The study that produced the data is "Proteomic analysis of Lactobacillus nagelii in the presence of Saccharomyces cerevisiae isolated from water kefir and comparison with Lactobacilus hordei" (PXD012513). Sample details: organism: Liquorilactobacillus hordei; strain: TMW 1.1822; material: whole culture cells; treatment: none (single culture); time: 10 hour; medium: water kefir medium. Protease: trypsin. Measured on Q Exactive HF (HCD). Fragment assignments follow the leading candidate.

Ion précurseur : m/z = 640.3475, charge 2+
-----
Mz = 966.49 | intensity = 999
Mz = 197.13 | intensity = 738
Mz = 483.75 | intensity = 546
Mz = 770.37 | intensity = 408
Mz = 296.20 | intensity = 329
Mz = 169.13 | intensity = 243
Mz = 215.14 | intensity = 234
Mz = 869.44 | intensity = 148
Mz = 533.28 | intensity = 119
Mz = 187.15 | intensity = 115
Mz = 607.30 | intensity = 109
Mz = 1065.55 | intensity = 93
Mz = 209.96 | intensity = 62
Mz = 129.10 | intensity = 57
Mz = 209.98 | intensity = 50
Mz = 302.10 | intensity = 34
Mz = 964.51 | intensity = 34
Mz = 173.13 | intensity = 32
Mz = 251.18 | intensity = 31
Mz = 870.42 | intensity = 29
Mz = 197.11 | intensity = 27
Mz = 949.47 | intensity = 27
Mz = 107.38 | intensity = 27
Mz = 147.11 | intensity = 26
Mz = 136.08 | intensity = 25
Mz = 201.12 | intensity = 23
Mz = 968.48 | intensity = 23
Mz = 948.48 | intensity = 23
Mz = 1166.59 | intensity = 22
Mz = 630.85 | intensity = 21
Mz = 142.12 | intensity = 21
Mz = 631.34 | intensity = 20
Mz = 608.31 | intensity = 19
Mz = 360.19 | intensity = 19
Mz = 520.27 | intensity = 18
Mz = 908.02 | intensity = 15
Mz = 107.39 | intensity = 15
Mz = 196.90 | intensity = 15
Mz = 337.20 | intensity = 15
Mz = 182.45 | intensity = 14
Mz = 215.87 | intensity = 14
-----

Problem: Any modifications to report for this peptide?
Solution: No, nothing to report.

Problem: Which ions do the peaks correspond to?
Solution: 147.11 -> y(1) +K; 520.27 -> y(5); 607.30 -> y(6) +S; 770.37 -> y(7) +Y; 869.44 -> y(8) +V; 966.49 -> y(9) +P; 483.75 -> y(9)^2; 1065.55 -> y(10) +V; 533.28 -> y(10)^2; 215.14 -> b(2) +LT; 129.10 -> y(1)-H2O; 948.48 -> y(9)-H2O; 197.13 -> b(2)-H2O; 296.20 -> b(3)-H2O; 187.15 -> a(2); 631.34 -> precursor-H2O^2; 173.13 -> internal TV-CO; 201.12 -> internal TV; 360.19 -> internal PVY; 136.08 -> immonium Y

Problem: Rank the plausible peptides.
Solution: LTVPVYSNTTGK
Confidence in the match: almost certain

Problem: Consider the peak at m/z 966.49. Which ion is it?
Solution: For m/z 966.49, the assignment is y(9): the last 9 residues (PVYSNTTGK), charge 1+.

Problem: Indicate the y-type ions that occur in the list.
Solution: y1, y5, y6, y7, y8, y9 and y10.

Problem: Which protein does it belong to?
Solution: Malonyl CoA-acyl carrier protein transacylase (BSQ49_03605, A0A3S6QNA8, Liquorilactobacillus hordei), residues 224 to 235.

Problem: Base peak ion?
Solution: m/z 966.49 is identified as y(9), representing the last 9 residues (PVYSNTTGK), charge 1+.